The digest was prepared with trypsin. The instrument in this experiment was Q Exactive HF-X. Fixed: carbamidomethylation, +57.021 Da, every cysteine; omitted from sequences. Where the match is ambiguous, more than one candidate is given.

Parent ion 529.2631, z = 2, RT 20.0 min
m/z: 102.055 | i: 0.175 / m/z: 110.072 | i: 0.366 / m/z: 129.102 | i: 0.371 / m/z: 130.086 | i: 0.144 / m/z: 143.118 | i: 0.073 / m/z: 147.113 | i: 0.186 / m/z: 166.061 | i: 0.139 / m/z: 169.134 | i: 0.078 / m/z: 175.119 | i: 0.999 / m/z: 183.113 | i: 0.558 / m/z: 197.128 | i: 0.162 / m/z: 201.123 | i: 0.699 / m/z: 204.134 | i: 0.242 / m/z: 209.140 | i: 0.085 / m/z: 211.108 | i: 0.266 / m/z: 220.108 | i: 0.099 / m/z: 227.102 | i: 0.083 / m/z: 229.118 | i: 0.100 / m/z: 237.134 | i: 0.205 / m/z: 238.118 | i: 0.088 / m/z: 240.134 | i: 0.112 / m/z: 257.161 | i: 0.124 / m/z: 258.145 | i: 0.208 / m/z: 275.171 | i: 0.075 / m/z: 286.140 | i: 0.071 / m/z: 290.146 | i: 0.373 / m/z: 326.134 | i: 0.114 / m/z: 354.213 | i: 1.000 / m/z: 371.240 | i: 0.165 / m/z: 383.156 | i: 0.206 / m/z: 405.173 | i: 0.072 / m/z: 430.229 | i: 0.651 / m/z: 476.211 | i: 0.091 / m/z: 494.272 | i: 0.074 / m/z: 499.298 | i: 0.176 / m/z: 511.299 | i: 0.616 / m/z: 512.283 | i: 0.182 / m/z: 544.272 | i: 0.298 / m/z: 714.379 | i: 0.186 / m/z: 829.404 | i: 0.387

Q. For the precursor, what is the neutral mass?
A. The m/z less the proton mass (1.00728), all multiplied by 2, is 1056.512 Da.

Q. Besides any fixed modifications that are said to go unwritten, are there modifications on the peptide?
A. None.

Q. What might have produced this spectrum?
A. EVDGLNPEGK
Est. probability: 0.99

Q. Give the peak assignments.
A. a1 102.055, y1-H2O 129.102, y1-NH3 130.086, y1 147.113, a2 201.123, y2 204.134, b2-H2O 211.108, b2 229.118, internal DGL 286.140, b3-H2O 326.134, b4-H2O 383.156, y4 430.229, y5 544.272, y7 714.379, y8 829.404